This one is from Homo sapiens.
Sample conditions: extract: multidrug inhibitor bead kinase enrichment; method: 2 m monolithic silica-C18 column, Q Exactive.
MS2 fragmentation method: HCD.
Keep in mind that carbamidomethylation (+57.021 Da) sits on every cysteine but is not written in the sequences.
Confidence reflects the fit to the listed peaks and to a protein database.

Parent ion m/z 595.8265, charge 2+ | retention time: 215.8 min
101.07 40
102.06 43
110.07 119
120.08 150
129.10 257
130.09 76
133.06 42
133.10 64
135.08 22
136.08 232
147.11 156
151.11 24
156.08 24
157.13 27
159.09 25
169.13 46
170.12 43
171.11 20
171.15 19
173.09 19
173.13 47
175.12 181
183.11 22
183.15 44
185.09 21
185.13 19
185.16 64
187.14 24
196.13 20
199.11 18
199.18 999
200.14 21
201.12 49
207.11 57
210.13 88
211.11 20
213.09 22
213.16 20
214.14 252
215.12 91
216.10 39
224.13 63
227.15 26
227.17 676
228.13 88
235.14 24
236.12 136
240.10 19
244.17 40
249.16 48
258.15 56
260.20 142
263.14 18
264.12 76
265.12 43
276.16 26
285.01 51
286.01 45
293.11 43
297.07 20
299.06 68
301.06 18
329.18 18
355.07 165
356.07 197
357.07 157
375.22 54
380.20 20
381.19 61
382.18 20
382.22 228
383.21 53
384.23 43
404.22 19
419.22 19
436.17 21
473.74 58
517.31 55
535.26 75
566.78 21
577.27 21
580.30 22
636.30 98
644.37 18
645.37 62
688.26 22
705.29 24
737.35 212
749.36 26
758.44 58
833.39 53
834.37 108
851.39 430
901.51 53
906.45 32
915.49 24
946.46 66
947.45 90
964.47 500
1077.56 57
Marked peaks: y1 +K (147.11), y2 +L (260.20), y3 +D (375.22), y4 +C (535.26), y5 +T (636.30), y6 +T (737.35), y7 +N (851.39), y8 +I (964.47), y9 +L (1077.56), b2 +LL (227.17), y1-H2O (129.10), y1-NH3 (130.09), y7-H2O (833.39), y7-NH3 (834.37), y8-H2O (946.46), y8-NH3 (947.45), y8-H2O²⁺ (473.74), a2 (199.18), IN-CO internal (200.14), NT internal (216.10), IN internal (228.13), INT internal (329.18)
Plausible peptides: {"LLINTTCDLK": "50%", "LLLNTTCDLK": "50%"}
These differ only by I and L, which have the same mass.
Precursor neutral mass: 1189.638 Da